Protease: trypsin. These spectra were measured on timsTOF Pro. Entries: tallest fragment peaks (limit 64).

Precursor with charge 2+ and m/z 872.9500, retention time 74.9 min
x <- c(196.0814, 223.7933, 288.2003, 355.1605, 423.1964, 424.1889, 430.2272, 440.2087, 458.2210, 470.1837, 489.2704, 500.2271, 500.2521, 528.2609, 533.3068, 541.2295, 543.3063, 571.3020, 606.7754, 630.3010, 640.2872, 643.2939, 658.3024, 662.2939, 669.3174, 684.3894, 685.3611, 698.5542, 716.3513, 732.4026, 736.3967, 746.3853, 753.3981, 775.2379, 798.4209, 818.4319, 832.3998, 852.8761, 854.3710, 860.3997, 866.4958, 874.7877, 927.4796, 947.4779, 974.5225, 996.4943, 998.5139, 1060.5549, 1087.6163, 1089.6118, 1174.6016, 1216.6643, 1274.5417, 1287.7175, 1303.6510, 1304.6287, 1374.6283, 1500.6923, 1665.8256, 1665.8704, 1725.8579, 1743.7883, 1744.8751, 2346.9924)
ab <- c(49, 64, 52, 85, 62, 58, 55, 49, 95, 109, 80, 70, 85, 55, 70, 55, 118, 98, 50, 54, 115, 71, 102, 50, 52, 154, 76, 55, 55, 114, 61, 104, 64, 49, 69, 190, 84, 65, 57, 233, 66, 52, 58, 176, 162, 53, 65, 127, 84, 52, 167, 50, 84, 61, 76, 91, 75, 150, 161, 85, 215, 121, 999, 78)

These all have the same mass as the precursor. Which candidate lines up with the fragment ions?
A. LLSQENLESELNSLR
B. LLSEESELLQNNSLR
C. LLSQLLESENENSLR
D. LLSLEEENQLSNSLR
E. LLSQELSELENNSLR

The answer is A.

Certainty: 0.99
Peak annotations: 288.2003 y2+, 489.2704 y4+, 543.3063 a5+, 571.3020 b5+, 685.3611 b6+, 716.3513 y12++, 798.4209 b7+, 818.4319 y7+, 927.4796 b8+, 947.4779 y8+, 996.4943 b9-H2O+, 1060.5549 y9+, 1174.6016 y10+, 1303.6510 y11+, 1500.6923 y13-H2O+